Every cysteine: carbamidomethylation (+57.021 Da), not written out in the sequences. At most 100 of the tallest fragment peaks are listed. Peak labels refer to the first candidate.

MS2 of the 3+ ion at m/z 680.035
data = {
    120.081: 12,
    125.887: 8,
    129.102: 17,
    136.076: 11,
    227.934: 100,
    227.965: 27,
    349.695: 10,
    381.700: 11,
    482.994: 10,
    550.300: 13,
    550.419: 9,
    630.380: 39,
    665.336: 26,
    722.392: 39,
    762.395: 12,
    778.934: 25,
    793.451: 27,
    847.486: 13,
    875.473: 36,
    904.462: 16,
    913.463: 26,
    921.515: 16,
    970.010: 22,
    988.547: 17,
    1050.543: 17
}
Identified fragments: 120.081 imm F; 129.102 y(1)-H2O; 136.076 imm Y; 381.700 b(6)²⁺; 550.300 b(9)-H2O²⁺; 630.380 y(6); 665.336 b(5); 762.395 b(6); 793.451 y(7); 875.473 b(7); 904.462 y(8)-NH3; 921.515 y(8); 988.547 b(8); 1050.543 y(9)
Likeliest peptide: LKEM(ox)FPIIEQYGDVLVK
Confidence: probable, 90%
Modifications: oxidation on M4 | Elemental formula: C95H152N20O27S | Theoretical neutral mass: 2037.0857 Da | Share of listed intensity explained: 48% | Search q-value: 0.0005 | Neutral mass: 2037.083 Da

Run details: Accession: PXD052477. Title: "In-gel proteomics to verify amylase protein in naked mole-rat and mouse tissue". The study covers Mus musculus and Heterocephalus glaber. Sample details: extract: in-gel tryptic digest. Protein digestion was performed with trypsin. Acquisition details: instrument Orbitrap Exploris 480, fragmentation HCD.